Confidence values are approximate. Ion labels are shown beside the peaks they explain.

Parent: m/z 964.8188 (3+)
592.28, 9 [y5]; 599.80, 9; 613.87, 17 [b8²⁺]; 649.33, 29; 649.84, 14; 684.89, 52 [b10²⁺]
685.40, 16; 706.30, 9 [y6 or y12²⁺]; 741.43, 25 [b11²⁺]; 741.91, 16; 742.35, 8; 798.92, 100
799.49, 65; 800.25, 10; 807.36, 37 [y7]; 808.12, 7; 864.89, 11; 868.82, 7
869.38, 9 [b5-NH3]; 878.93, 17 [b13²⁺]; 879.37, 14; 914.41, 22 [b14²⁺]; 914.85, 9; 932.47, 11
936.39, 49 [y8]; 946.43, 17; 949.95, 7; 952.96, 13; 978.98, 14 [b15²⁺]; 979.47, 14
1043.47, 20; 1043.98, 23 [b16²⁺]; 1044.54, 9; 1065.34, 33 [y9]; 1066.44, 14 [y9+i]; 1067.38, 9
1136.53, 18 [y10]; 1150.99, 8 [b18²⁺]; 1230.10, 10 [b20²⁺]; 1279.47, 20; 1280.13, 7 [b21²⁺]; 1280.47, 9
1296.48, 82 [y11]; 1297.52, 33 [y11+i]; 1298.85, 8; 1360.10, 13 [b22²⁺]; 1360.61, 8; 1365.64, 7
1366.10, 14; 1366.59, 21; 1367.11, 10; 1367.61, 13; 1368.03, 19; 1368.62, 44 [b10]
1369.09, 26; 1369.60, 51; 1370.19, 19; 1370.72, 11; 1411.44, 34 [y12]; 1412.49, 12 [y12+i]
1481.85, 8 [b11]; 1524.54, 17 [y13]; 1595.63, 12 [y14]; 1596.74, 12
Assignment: [TMTpro]-AWRPALNLAALDC[Carbamidomethyl]AEETNSAVC[Carbamidomethyl]R, probability 0.99
Chemical formula: C116[13C]7H199N35[15N]2O39S2
Monoisotopic mass: 2891.4343 Da
Error: +0.1 ppm
Intensity explained: 49%
Bonds covered: 13 of 22
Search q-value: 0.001
Precursor neutral mass: 2891.435 Da
Residues the ladder does not order: A1-L8, T17-N18, S19-A20

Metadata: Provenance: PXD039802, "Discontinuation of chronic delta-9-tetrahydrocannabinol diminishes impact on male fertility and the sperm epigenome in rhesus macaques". The sample was prepared from Macaca mulatta. Conditions of this sample: run type: fraction series; material: seminal fluid; mixed conditions: pre-THC, moderate THC, heavy THC and post-discontinuation samples plus pooled reference. Protein digestion was performed with trypsin. MS/MS acquired on Orbitrap Fusion. Fragment m/z values are accurate only to about 0.5.